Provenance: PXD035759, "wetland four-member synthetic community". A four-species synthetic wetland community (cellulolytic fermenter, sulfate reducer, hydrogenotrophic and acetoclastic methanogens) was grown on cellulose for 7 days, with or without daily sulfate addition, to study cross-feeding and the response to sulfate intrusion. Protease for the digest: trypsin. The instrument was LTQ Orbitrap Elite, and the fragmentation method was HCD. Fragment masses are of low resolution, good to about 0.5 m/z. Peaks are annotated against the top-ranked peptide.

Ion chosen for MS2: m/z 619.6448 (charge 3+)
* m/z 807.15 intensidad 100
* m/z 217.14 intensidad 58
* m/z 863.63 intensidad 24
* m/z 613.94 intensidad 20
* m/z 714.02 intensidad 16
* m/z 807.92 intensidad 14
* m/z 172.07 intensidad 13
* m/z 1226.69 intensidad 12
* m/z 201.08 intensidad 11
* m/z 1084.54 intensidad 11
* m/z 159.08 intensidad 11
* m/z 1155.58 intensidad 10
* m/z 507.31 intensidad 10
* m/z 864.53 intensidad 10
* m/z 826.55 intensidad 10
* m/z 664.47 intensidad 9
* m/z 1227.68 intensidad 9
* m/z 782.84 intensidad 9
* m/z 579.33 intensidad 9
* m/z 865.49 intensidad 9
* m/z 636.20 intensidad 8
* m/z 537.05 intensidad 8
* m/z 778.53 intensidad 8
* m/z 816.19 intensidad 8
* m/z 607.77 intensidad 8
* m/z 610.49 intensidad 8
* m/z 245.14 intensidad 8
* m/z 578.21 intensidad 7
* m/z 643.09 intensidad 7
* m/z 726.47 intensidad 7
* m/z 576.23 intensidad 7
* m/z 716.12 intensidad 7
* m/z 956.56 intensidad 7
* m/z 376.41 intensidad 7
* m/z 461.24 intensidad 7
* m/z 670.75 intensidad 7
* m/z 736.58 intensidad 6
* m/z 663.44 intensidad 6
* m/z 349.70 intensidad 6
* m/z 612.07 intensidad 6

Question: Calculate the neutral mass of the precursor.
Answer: Taking the proton mass 1.00728 off the m/z and then multiplying by 3 gives 1855.913 Da.

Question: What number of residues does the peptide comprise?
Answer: The peptide has 17 residues.

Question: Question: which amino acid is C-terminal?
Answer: The residue is lysine (K).

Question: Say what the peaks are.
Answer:
507.31  y4
663.44  y6 +GV
826.55  y7 +Y
1084.54  y9 +EE
1155.58  y10 +A
578.21  y10^2
1226.69  y11 +A
714.02  y13^2 +SL
778.53  y14^2 +E
807.15  y15^2 +G
863.63  y16^2 +L
576.23  y16^3
245.14  b2 +ML
217.14  a2
1227.68  y11 iso1

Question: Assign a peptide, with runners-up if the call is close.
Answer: MLGESLAAEEYGVGFRK
Posterior probability: 99%
Could also be: none

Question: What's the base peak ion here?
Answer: The peak at m/z 807.15 belongs to y15^2, i.e. the last 15 residues (GESLAAEEYGVGFRK), charge 2+.

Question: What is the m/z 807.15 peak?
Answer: Peak m/z 807.15 -> y15^2: the last 15 residues (GESLAAEEYGVGFRK), charge 2+.